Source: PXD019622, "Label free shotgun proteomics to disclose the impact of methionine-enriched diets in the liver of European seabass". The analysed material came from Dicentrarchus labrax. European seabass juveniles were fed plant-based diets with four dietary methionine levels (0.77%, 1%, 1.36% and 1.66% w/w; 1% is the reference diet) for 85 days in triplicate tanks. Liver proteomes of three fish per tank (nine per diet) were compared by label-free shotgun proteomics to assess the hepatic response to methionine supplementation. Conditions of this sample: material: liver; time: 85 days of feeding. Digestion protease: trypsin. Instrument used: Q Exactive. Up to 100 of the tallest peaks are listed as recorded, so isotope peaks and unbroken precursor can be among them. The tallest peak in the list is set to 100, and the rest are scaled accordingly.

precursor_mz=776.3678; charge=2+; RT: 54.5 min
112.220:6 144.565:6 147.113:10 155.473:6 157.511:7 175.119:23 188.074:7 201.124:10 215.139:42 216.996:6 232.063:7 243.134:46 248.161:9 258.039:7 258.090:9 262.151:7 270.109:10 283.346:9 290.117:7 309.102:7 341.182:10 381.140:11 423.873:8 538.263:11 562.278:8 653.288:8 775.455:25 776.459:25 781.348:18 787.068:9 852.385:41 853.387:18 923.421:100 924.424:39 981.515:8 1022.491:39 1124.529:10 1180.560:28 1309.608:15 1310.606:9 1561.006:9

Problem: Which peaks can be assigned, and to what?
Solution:
* 175.12 = y1
* 201.12 = internal TV
* 215.14 = a2
* 243.13 = b2
* 262.15 = y2
* 538.26 = y4
* 562.28 = y10(2+)
* 653.29 = y5
* 781.35 = y6
* 852.39 = y7
* 853.39 = y7 13C
* 923.42 = y8
* 924.42 = y8 13C
* 1022.49 = y9
* 1180.56 = y11
* 1309.61 = y12
* 1310.61 = y12 13C

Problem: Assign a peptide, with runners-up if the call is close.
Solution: LEEGTVAAQDEFSR
ID confidence: 99%

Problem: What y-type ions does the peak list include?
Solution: y1, y2, y4, y5, y6, y7, y8, y9, y10, y11 and y12.